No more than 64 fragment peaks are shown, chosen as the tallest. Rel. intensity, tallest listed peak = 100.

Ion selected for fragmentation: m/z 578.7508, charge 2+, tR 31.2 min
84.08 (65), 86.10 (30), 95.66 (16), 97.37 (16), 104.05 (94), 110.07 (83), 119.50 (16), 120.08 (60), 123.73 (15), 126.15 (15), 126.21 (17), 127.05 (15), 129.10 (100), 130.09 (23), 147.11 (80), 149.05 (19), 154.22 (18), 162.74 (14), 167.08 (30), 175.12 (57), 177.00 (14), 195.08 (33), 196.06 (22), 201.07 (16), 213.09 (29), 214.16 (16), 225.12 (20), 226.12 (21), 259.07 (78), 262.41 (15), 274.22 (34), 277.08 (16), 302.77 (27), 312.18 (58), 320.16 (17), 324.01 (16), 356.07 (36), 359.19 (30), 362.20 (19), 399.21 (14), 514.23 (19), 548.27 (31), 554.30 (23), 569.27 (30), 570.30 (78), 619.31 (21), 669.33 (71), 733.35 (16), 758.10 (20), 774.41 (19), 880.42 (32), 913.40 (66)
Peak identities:
y1+ +K: 147.11
y3+ +TN: 362.20
y5+ +AD: 548.27
y6+ +A: 619.31
y7+ +N: 733.35
y9++ +M(+15.99)F: 514.23
b2+ +EM(+15.99): 277.08
y1-H2O+: 129.10
y1-NH3+: 130.09
b2-CH4SO+: 213.09
b2-H2O+: 259.07
immonium K-NH3: 84.08
immonium M: 104.05
immonium F: 120.08
Interpretation: EM(+15.99)FNAADTNK 99%
Chemical formula: C47H73N13O19S; Monoisotopic mass: 1155.4866 Da; Mass error: +0.4 ppm; Share of listed intensity explained: 37%; Bond coverage: 7 of 9; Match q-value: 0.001; Protein: Reticulocalbin-3 (CG9112, Q7K1W8); Residues the ladder does not order: A6-D7, T8-N9

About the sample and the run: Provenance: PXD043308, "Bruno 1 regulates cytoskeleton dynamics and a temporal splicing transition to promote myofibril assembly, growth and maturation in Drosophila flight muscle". Sample origin: Drosophila melanogaster. Sample details: material: flight muscle. Peptides were generated by digestion with trypsin. Mass spectrometer Q Exactive HF, fragmentation HCD.